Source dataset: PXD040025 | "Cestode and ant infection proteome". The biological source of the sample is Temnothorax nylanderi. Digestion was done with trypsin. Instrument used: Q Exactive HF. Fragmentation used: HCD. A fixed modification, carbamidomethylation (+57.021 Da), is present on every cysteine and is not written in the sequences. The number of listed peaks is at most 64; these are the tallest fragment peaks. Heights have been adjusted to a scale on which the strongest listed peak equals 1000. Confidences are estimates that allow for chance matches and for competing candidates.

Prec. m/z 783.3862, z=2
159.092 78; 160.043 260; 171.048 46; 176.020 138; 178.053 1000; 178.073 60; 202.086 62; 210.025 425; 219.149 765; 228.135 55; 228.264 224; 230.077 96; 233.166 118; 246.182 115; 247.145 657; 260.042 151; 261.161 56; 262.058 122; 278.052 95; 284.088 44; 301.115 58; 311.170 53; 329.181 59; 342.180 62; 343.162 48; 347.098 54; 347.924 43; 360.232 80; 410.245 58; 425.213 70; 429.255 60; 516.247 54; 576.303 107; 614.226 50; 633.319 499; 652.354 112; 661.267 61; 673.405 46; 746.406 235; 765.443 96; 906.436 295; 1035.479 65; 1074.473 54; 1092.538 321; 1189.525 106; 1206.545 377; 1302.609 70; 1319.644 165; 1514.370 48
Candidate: VFLNGECLGGGTDVK
Chance of being right: 99%
Close rivals: n/a
Modifications: only the fixed ones
Monoisotopic mass: 1564.7555 Da
Precursor error: +1.5 ppm
Intensity explained: 46%
Backbone bonds with an ion: 8 of 14
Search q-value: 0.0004
Precursor neutral mass: 1564.758 Da
Order not fixed by the main ion series: V1-F2, N4-G5, G10-D13, V14-K15
Fragment matches:
  246.182 y2
  576.303 y6
  633.319 y7
  746.406 y8
  906.436 y9
  1035.479 y10
  1206.545 y12
  247.145 b2
  360.232 b3
  1189.525 y12-NH3
  1302.609 y13-NH3
  219.149 a2
  228.135 internal LN
  233.166 internal FL-CO
  261.161 internal FL
  301.115 internal NGE